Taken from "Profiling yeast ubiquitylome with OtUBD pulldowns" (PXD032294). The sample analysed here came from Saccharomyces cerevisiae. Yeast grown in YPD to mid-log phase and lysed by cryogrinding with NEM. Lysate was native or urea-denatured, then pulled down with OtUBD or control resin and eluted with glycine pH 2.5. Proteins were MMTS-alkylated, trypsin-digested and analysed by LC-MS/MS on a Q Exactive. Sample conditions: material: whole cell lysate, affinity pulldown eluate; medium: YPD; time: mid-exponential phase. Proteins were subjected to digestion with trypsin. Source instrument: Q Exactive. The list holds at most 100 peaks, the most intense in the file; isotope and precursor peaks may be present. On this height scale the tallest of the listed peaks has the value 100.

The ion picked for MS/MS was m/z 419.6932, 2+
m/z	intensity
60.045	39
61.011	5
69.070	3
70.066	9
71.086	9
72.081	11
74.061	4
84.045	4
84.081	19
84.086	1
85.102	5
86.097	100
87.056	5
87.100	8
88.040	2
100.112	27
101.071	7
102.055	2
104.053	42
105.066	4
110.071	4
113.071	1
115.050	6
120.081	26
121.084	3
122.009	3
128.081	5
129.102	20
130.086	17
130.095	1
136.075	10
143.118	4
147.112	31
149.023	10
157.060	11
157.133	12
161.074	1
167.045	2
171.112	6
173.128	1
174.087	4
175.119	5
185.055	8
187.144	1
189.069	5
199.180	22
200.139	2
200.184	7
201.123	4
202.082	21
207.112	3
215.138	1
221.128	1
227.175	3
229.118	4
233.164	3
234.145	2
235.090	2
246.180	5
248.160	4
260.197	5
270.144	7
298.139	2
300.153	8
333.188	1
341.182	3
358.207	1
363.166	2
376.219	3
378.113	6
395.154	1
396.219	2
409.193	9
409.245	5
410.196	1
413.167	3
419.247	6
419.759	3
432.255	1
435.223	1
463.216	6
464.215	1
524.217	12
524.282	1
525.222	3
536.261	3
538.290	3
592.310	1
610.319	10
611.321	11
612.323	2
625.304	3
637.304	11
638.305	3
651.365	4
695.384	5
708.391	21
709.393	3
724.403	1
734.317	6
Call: SNLDC[+45.9877]IK (99%)
Mods: methylthio (MMTS) blocking on C5; Theoretical neutral mass: 837.3725 Da; Precursor mass error: -0.7 ppm; Cleavages seen: 5 of 6; Protein: Protein DSE1 (DSE1, P40077); Residues: 242-248; Neutral mass: 837.372 Da
Peak identities: a1+ (60.045) | immonium K-NH3 (84.081) | immonium L/I (86.097) | immonium N (87.056) | immonium L/I isotope (87.100) | immonium D (88.040) | y1-H2O+ (129.102) | y1-NH3+ (130.086) | y1+ (147.112) | a2+ (174.087) | b2-NH3+ (185.055) | b2+ (202.082) | y2+ (260.197) | b3-NH3+ (298.139) | internal LDC[+45.9877] (378.113) | y3+ (409.193) | y3+ isotope (410.196) | b4-NH3+ (413.167) | y4+ (524.217) | y4+ isotope (525.222) | y5+ (637.304) | y5+ isotope (638.305) | y6-NH3+ (734.317)